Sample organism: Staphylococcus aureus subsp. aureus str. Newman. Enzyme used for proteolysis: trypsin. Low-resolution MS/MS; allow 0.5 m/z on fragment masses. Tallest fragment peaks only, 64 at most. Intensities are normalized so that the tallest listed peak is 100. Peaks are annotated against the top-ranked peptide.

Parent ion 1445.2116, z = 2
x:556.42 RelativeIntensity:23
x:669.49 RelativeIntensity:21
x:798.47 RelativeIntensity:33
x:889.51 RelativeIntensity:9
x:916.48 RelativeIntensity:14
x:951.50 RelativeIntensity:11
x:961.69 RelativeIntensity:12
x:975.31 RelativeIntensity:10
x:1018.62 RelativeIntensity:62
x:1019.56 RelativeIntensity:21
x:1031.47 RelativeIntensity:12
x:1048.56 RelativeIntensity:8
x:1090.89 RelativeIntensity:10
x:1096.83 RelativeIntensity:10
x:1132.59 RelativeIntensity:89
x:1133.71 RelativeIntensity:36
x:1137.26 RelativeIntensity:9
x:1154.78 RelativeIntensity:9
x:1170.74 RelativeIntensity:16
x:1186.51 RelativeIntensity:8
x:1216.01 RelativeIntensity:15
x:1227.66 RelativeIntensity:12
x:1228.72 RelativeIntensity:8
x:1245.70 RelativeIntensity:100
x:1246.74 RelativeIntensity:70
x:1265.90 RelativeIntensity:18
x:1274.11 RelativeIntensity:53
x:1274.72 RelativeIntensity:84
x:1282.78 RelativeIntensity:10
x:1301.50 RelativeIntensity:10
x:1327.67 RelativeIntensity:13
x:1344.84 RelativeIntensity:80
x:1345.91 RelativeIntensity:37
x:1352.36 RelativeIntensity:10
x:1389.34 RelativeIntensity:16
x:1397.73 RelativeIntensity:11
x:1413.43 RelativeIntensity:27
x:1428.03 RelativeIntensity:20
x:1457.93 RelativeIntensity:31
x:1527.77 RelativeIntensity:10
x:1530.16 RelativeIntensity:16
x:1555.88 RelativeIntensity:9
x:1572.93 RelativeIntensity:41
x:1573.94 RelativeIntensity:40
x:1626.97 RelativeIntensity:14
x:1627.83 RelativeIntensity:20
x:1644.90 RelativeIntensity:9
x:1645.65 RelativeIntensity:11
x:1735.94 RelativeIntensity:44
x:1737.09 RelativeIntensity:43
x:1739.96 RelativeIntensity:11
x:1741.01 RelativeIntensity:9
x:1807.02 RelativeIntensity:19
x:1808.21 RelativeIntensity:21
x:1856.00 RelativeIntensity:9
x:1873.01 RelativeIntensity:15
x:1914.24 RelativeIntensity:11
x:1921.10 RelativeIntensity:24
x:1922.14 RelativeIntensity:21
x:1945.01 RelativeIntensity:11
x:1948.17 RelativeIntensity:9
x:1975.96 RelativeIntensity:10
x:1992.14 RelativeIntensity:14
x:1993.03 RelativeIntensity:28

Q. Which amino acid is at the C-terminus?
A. Arginine, symbol R.

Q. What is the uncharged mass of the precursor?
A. 2888.409 Da, obtained as 2 × (m/z − 1.00728).

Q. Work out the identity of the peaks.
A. y_6 556.42 | y_7 669.49 | y_8 798.47 | y_9 961.69 | y_10 1018.62 | y_11 1132.59 | y_12 1245.70 | y_13 1344.84 | y_14 1457.93 | y_15 1572.93 | y_16 1735.94 | y_17 1807.02 | y_18 1921.10 | y_19 1992.14 | y_21(2+) 1096.83 | y_24(2+) 1274.11 | b_16 1644.90 | y_12-H2O 1227.66 | y_15-NH3 1555.88 | b_10-H2O 951.50 | b_15-H2O 1527.77 | b_16-NH3 1627.83 | b_17-H2O 1739.96 | y_10+i 1019.56 | y_11+i 1133.71 | y_12+i 1246.74 | y_13+i 1345.91 | y_15+i 1573.94 | y_16+i 1737.09 | b_17-H2O+i 1741.01 | y_17+i 1808.21 | y_18+i 1922.14

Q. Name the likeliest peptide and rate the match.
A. LGTAPEEAEANAYDIVLNGYELGGGSIR(+10.01)
Estimated probability: 99%

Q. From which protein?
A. Aspartate--tRNA ligase (aspS, A6QHH2), residues 465 to 492.

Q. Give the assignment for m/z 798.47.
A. That peak, m/z 798.47, is y_8: the last 8 residues (ELGGGSIR), charge 1+.